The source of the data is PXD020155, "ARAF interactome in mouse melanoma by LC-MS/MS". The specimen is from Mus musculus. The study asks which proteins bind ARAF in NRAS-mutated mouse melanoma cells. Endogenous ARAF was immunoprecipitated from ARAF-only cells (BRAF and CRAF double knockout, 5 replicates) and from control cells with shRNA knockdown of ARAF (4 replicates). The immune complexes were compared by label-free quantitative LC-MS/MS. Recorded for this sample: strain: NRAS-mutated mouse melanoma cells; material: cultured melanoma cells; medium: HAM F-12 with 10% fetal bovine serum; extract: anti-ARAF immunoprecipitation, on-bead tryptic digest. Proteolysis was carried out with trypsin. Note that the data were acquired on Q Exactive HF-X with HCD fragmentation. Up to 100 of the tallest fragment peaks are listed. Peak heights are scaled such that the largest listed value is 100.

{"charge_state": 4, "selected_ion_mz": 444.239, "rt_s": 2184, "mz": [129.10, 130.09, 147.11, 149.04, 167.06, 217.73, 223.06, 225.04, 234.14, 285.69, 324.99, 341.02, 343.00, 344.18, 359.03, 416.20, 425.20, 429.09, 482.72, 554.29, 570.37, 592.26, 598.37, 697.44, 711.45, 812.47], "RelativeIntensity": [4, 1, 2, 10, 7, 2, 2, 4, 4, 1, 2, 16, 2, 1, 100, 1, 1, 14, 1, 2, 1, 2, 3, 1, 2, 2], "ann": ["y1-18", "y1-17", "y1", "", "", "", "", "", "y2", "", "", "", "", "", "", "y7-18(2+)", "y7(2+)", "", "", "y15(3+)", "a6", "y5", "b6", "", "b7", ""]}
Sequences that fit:
#1 LGIRSALVDEKDQDSK - 0.90
Molecular formula: C74H128N22O28; Monoisotopic mass: 1772.9268 Da; Matched intensity: 12%; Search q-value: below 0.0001; Protein match: Glutaredoxin-related protein 5, mitochondrial (Glrx5, Q80Y14); Residues: 137-152; Taxon: Mus musculus; Observed mass: 1772.927 Da